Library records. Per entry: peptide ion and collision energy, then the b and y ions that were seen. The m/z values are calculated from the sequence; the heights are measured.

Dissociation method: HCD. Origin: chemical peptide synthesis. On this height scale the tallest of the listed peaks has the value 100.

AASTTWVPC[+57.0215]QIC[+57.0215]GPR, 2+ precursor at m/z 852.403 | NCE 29
143.081: I = 1 b2
175.119: I = 1 y1
230.114: I = 1 b3
272.172: I = 1 y2
329.193: I = 2 y3
331.161: I = 1 b4
432.209: I = 2 b5
489.224: I = 2 y4
494.229: I = 3 y8^2+
543.763: I = 1 y9^2+
602.308: I = 1 y5
618.288: I = 3 b6
717.357: I = 2 b7
730.366: I = 1 y6
890.397: I = 2 y7
987.450: I = 100 y8
1086.518: I = 20 y9
1272.598: I = 11 y10
1373.645: I = 4 y11
1474.693: I = 1 y12

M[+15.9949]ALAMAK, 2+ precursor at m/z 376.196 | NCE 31
147.113: I = 100 y1
218.150: I = 74 y2
219.080: I = 29 b2
332.164: I = 26 b3
349.190: I = 32 y3
403.201: I = 21 b4
420.228: I = 58 y4
533.312: I = 35 y5
604.349: I = 22 y6

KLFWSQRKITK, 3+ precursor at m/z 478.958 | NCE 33
147.113: I = 100 y1
248.160: I = 35 y2
430.769: I = 7 y7^2+
473.767: I = 6 b7^2+
523.809: I = 32 y8^2+
597.343: I = 65 y9^2+
644.880: I = 20 b10^2+
653.885: I = 47 y10^2+
860.531: I = 43 y7
946.526: I = 20 b7
1046.611: I = 17 y8

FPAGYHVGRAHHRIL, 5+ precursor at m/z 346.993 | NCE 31
132.102: I = 12 y1
269.677: I = 20 y4^2+
353.549: I = 5 y9^3+
399.236: I = 52 y10^3+
401.287: I = 15 y3
453.590: I = 14 y11^3+
472.597: I = 21 y12^3+
480.286: I = 68 y8^2+
496.276: I = 23 y13^3+
529.820: I = 100 y9^2+
538.346: I = 17 y4
598.350: I = 66 y10^2+
679.881: I = 7 y11^2+
708.392: I = 7 y12^2+

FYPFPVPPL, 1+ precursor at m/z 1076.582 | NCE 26
229.155: I = 7 y2
326.207: I = 100 y3
408.192: I = 5 b3
522.329: I = 10 y5
751.381: I = 35 b6
766.450: I = 19 y7